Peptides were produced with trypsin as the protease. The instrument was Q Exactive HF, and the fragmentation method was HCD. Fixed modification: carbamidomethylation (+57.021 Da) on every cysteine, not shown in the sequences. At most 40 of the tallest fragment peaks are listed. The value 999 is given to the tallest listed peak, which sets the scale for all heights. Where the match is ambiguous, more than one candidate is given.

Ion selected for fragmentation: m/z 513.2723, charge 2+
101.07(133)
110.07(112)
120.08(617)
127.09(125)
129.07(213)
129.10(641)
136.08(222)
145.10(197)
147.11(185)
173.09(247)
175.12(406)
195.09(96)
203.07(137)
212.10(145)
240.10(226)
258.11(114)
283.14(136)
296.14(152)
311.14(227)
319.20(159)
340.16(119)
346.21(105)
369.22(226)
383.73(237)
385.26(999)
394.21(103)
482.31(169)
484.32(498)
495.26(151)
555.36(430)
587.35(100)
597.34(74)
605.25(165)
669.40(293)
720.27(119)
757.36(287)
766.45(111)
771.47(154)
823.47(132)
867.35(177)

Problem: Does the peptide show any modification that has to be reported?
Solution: No reportable modification.

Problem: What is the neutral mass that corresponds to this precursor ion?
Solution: 1024.530 Da, calculated as (m/z − 1.00728) × 2.

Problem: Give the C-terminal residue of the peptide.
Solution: R (arginine).

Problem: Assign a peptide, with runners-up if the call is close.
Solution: SDGPNAVPLR (99%)

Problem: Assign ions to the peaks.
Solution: 175.12 (y1), 203.07 (b2), 283.14 (int PNA), 340.16 (int GPNA), 383.73 (y7++), 385.26 (y3), 484.32 (y4), 555.36 (y5), 669.40 (y6), 766.45 (y7), 823.47 (y8)

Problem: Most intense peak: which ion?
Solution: It is y3 at m/z 385.26: the last 3 residues (PLR), charge 1+.